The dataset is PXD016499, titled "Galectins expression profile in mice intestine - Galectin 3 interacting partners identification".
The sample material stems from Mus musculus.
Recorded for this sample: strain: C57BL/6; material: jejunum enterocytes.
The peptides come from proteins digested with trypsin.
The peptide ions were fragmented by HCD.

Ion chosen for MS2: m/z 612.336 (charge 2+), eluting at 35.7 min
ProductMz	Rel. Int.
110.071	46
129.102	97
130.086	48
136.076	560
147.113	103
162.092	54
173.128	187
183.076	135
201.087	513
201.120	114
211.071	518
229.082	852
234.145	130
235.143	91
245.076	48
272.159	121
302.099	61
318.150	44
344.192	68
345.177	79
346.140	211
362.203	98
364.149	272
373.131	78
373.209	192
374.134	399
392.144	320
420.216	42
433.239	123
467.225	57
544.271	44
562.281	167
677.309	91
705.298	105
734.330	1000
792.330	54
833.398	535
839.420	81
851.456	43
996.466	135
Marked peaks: 373.209 y(3) | 173.128 a(2) | 272.159 b(3) | 201.120 b(2) | 147.113 y(1) | 129.102 y(1)-H2O | 839.420 y(7) | 130.086 y(1)-NH3 | 110.071 immonium H | 851.456 b(8) | 420.216 y(7)++
Putative peptide: TVAIHTLDPEK (highly likely, 90%)
Molecular formula: C54H90N14O18
Calculated mass: 1222.6558 Da
Intensity explained: 14%
Cleavages seen: 5 of 10
Precursor neutral mass: 1222.657 Da
Order taken from the database: T1-V2, H5-D8, P9-E10